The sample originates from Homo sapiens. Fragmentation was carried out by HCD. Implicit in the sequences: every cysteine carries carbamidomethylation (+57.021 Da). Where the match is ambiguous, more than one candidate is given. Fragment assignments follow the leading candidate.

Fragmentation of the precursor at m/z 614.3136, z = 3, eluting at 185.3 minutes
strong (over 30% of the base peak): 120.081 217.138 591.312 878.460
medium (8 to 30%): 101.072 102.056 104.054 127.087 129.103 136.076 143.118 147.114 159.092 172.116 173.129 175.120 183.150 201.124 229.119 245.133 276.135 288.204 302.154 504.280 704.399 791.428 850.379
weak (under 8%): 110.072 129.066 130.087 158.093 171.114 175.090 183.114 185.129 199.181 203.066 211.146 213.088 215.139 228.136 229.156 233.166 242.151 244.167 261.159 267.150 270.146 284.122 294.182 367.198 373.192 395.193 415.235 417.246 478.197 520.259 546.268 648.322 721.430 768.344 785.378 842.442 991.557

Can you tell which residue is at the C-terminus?
That is arginine (R).

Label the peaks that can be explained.
101.072  imm Q
102.056  imm E
104.054  imm M
120.081  imm F
129.066  GA internal
143.118  LG-CO internal
158.093  y(1)-NH3+
171.114  LG internal
173.129  LS-CO internal
175.120  y(1)+
183.114  LS-H2O internal
201.124  LS internal
203.066  SD internal
217.138  a(2)+
229.119  DL internal
242.151  LGA internal
245.133  b(2)+
276.135  FQ internal
288.204  y(2)+
302.154  b(3)+
373.192  b(4)+
417.246  y(3)+
478.197  FQSD internal
504.280  y(4)+
520.259  b(5)+
591.312  y(5)+
648.322  b(6)+
704.399  y(6)+
791.428  y(7)+
850.379  b(8)+
878.460  y(8)+

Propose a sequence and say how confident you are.
MLGAFQSDLSSISSEIR
Assignment confidence: 0.99

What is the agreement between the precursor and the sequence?
Calculation gives m/z 614.3085, hence an error of +8.3 ppm.

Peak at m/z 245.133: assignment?
At m/z 245.133: b(2)+, corresponding to the first 2 residues (ML), charge 1+.

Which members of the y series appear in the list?
y1, y2, y3, y4, y5, y6, y7 and y8.